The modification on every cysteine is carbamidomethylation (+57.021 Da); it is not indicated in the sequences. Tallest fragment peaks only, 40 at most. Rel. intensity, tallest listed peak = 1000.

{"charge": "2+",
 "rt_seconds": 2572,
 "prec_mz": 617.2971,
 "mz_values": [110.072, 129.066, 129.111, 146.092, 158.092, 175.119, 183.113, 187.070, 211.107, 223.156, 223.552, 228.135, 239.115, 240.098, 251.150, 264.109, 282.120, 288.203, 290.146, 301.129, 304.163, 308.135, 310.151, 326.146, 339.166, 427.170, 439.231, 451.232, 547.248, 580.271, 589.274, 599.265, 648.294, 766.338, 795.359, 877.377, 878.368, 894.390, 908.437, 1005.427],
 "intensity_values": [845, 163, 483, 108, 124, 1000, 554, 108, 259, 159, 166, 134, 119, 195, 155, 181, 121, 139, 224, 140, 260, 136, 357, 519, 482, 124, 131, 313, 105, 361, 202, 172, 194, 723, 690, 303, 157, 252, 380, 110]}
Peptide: STHIFTAADDR (99%)
Mods: none | Elemental formula: C52H80N16O19 | Monoisotopic mass: 1232.5786 Da | Mass error: +0.9 ppm | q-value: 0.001 | Protein match: Kinesin-like protein KIF21A (KIF21A, Q7Z4S6) | Taxon: Homo sapiens | Order not fixed by the main ion series: S1-H3, A7-D9
Assigned peaks: y1+ = 175.119, immonium H = 110.072, y7+ = 795.359, b3+ = 326.146, y2+ = 290.146, y6+ = 648.294, b3-H2O+ = 308.135, b4+ = 439.231, y1-NH3+ = 158.092, y5+ = 547.248

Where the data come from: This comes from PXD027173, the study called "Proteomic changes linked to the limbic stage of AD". Organism of origin: Homo sapiens. Sample conditions: material: brain tissue, entorhinal cortex; clinical group: Alzheimer's disease (Braak stage III-IV); extract: NAS-d3 chemical acetylation, unenriched peptides (global proteome and acetylome). Digestion was done with trypsin. Spectra were recorded on Q Exactive HF using HCD fragmentation.